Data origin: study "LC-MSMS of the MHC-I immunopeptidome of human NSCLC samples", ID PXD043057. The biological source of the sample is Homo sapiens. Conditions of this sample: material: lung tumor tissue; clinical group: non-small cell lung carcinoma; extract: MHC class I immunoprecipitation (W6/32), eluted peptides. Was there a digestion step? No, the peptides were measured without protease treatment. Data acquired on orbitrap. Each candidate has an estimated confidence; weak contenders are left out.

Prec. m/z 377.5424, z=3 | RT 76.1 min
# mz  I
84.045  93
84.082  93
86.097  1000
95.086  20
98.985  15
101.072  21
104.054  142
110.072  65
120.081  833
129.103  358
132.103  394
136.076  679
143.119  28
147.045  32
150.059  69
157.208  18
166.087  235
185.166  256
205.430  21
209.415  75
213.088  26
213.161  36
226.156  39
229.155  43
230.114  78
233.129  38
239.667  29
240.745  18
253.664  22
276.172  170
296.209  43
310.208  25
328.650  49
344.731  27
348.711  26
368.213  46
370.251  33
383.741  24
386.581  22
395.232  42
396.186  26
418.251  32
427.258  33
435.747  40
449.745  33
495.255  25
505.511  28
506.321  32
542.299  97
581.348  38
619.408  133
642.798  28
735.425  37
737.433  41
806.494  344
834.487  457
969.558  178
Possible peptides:
- HRVLIFSQM (prob. 75%)
- HRVLLFSQM (prob. 15%)
The sequence fits with Ile and with Leu.
Precursor neutral mass: 1129.605 Da
Fragment assignments, assuming the first: immonium Q-NH3 84.045, immonium L/I 86.097, immonium Q 101.072, immonium M 104.054, immonium H 110.072, immonium F 120.081, y1 150.059, b4++ 253.664, b5++ 310.208, b6++ 383.741, b7-H2O++ 418.251, b7++ 427.258, b4 506.321, b5 619.408